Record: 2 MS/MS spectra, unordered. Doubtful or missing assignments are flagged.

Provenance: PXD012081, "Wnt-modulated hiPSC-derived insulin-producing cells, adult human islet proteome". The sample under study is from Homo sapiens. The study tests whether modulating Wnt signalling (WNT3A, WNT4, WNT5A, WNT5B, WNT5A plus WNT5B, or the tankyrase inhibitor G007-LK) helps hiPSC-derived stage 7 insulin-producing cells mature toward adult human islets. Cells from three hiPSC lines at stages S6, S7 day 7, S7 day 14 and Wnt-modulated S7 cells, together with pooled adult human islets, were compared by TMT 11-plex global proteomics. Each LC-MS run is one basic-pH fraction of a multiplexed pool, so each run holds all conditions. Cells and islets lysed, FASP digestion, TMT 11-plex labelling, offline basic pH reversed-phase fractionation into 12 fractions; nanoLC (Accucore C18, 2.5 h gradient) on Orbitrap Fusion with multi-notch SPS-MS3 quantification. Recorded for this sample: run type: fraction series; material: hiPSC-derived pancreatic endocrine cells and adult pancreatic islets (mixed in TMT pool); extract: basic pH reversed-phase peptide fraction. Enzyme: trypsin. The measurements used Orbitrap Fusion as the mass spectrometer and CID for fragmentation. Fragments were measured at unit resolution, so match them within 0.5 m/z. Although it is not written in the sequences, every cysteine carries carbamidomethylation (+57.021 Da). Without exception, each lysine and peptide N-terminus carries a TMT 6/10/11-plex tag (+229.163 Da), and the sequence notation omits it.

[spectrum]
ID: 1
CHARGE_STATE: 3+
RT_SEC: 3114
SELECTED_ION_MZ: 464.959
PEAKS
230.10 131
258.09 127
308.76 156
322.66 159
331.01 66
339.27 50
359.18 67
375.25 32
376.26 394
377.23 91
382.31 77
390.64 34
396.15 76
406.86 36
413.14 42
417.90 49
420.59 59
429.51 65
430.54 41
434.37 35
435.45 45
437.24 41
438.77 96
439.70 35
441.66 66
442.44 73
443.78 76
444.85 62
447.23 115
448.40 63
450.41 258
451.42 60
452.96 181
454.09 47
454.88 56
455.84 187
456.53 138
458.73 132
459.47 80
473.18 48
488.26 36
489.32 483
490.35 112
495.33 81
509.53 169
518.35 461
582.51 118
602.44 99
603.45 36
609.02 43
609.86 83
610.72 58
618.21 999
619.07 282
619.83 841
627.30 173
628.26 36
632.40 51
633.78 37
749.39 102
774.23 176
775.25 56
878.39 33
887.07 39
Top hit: EREFLLK, probability 50% / EREFLIK, probability 50%
The sequence fits with Ile and with Leu.
Marked peaks (top candidate): 376.26 = y1 | 489.32 = y2 | 602.44 = y3 | 749.39 = y4 | 375.25 = y4²⁺ | 878.39 = y5 | 258.09 = b2²⁺ | 322.66 = b3²⁺ | 396.15 = b4²⁺ | 452.96 = b5²⁺ | 627.30 = b3-NH3 | 377.23 = y1 isotope | 490.35 = y2 isotope | 603.45 = y3 isotope | 628.26 = b3-NH3 isotope

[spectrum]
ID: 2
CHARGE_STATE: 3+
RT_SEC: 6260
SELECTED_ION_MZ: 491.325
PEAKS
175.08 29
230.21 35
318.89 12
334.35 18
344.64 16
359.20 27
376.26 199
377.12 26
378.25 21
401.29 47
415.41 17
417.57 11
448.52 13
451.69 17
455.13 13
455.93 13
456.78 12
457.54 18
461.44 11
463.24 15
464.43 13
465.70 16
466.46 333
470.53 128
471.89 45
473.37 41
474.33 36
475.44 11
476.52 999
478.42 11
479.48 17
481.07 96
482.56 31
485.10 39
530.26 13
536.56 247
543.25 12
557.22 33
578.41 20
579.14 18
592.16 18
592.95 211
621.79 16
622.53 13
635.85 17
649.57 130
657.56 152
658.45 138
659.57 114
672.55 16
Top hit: EKLLELIR, probability 45% / LIKEELIR, probability 35% / EKILEIIR, probability 15%
Marked peaks (top candidate): 175.08 = y1 | 401.29 = y3 | 359.20 = b1 | 471.89 = b4²⁺ | 536.56 = b5²⁺ | 592.95 = b6²⁺ | 649.57 = b7²⁺